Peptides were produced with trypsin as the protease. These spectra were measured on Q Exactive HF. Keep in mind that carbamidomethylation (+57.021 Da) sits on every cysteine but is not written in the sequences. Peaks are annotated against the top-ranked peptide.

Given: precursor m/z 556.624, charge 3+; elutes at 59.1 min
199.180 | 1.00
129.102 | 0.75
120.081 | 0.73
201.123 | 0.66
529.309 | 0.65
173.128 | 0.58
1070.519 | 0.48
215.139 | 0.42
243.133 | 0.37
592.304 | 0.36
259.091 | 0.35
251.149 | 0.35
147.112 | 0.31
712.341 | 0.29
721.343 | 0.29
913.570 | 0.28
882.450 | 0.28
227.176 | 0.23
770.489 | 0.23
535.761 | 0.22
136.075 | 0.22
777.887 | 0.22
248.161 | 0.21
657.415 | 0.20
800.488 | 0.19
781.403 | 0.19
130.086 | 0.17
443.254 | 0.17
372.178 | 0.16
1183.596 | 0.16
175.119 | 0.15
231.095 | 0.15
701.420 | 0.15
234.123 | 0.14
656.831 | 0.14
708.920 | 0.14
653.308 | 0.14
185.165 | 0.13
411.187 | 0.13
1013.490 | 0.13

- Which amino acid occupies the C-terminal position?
  K, that is, lysine.

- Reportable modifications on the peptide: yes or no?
  No modifications to list.

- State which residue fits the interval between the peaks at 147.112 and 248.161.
  A residue mass of 101.048, that of threonine (T), matches the observed gap of 101.049.

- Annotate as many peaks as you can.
  y1 +K: 147.112
y2 +T: 248.161
y5 +EEF: 653.308
y6 +K: 781.403
y7 +T: 882.450
y8 +M: 1013.490
y9 +G: 1070.519
y9 2+: 535.761
y10 +L: 1183.596
y10 2+: 592.304
y11 2+ +E: 656.831
y12 2+ +E: 721.343
y13 2+ +L: 777.887
b2 +IL: 227.176
y1-H2O: 129.102
y1-NH3: 130.086
y12-H2O 2+: 712.341
a2: 199.180
internal LE-CO: 215.139
internal EE-CO: 231.095
internal LE: 243.133
internal EE: 259.091
internal LEE: 372.178
Imm-F: 120.081

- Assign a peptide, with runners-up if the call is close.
  ILEELGMTKEEFTK
P(correct): 0.99

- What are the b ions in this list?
  b2.